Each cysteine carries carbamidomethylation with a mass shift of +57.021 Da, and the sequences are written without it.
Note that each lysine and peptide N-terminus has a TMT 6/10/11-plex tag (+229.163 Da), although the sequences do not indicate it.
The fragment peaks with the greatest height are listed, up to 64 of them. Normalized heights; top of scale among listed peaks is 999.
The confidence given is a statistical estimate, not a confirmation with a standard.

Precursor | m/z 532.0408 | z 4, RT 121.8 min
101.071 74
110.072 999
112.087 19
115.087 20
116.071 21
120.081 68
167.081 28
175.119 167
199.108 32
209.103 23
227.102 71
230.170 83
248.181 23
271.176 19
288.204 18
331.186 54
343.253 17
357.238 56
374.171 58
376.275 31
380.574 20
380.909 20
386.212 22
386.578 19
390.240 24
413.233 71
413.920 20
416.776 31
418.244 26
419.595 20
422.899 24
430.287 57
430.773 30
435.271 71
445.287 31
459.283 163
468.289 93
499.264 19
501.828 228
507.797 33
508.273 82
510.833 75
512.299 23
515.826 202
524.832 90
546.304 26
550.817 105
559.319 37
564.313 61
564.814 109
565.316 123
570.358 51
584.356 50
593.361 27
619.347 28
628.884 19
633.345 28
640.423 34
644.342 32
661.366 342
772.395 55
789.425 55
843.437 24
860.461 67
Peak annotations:
ion	m/z
immonium Q	101.071
immonium H	110.072
immonium R-NH3	112.087
immonium F	120.081
y1	175.119
internal PE-CO	199.108
internal HA	209.103
internal PE	227.102
tag ion	230.170
y2-NH3	271.176
y2	288.204
y5(2+)	331.186
b3-H3PO4(2+)	357.238
internal PEF	374.171
y6-H2O(2+)	386.212
y3-NH3	418.244
b4-H3PO4(2+)	430.773
y3	435.271
b5-H3PO4(2+)	459.283
y8(2+)	499.264
b5(2+)	508.273
b6-H3PO4(2+)	515.826
y4-H2O	546.304
y4	564.313
b6(2+)	564.814
b6(2+)+i	565.316
b7-H3PO4(2+)	584.356
b7(2+)	633.345
y5-NH3	644.342
y5	661.366
y6-NH3	772.395
y6	789.425
y7-NH3	843.437
y7	860.461
Putative peptide: KGS[Phospho]FGLHAQPEFLR
Confidence: 99%
Chemical formula: C89[13C]8H152N23[15N]2O26P
Explained intensity: 72%
Cleavages seen: 9 of 13
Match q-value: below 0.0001
From protein: Membrane-associated phosphatidylinositol transfer protein 3 (Pitpnm3, Q3UHE1)
Position in protein: 905-918
Taxon: Mus musculus
Observed mass: 2124.134 Da

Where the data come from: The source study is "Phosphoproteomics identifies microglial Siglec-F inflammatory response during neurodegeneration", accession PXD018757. Species of origin: Mus musculus. The proteins had been digested by trypsin. The technique used to fragment the peptides was HCD.